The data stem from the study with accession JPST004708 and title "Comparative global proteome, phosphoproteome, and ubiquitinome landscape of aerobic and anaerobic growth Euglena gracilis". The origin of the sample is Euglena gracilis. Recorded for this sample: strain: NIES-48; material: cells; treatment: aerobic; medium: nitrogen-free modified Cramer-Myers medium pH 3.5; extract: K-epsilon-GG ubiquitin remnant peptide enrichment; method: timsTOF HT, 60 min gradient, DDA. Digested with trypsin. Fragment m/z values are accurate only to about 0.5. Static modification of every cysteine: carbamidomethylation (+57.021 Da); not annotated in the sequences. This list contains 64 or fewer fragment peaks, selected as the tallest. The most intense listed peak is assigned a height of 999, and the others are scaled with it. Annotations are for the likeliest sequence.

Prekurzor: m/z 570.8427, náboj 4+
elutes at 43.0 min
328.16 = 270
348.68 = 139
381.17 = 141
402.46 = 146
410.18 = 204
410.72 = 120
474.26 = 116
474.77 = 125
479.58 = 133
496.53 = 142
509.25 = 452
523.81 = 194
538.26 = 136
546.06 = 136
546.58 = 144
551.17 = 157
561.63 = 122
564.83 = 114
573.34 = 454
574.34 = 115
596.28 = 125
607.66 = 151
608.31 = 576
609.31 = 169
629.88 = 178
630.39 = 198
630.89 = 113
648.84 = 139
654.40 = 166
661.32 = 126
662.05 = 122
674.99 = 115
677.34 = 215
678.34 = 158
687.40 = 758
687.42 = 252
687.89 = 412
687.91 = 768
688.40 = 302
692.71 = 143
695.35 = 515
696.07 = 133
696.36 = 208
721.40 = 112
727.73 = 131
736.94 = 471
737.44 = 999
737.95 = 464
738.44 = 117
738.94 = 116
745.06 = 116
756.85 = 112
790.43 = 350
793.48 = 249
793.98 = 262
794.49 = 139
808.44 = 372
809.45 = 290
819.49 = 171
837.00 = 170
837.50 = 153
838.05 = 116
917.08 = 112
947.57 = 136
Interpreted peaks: 819.49 y7 | 947.57 y8 | 573.34 y10(2+) | 629.88 y11(2+) | 687.91 y12(2+) | 737.44 y13(2+) | 793.48 y14(2+) | 837.00 y15(2+) | 509.25 b5 | 608.31 b6 | 695.35 b7 | 808.44 b8 | 677.34 b7-18 | 790.43 b8-18 | 609.31 b6+i
Suggested sequence: VPTPNVSIVDLVVKVDKKTTK
Assignment confidence: 0.99
Not ruled out: none
Modified residues: none | Monoisotopic mass: 2279.3464 Da | Intensity explained: 39% | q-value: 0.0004